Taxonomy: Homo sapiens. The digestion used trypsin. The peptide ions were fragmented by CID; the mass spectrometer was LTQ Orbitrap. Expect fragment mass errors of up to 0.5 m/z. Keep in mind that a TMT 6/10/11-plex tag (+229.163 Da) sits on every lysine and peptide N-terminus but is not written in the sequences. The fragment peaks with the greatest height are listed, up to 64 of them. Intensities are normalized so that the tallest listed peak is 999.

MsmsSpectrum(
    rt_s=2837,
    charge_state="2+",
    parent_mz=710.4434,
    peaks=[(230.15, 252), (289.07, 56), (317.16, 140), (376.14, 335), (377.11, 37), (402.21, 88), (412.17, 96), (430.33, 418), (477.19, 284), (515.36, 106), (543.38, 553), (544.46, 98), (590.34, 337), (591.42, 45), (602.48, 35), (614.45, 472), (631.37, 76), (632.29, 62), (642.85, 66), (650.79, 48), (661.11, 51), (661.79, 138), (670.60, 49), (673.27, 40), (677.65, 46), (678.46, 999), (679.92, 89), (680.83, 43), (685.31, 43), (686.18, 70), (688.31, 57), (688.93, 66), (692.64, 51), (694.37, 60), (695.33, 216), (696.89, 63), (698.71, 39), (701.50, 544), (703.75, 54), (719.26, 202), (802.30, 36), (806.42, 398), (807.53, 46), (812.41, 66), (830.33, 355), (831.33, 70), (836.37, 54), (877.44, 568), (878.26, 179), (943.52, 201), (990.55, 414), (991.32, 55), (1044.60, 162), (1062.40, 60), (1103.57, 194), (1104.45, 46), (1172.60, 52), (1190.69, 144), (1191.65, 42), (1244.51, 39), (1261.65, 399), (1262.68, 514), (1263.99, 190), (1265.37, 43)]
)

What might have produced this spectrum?
SLLASELTK (confident)

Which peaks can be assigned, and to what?
376.14	y1
477.19	y2
590.34	y3
719.26	y4
806.42	y5
877.44	y6
990.55	y7
1103.57	y8
317.16	b1
430.33	b2
543.38	b3
614.45	b4
830.33	b6
943.52	b7
1044.60	b8
412.17	b2-H2O
812.41	b6-H2O
289.07	a1
402.21	a2
515.36	a3
701.50	p-H2O(2+)
377.11	y1 iso1
544.46	b3 iso1
591.42	y3 iso1
807.53	y5 iso1
831.33	b6 iso1
878.26	y6 iso1
1104.45	y8 iso1

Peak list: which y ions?
y1, y2, y3, y4, y5, y6, y7 and y8.

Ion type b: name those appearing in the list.
b1, b2, b3, b4, b6, b7 and b8.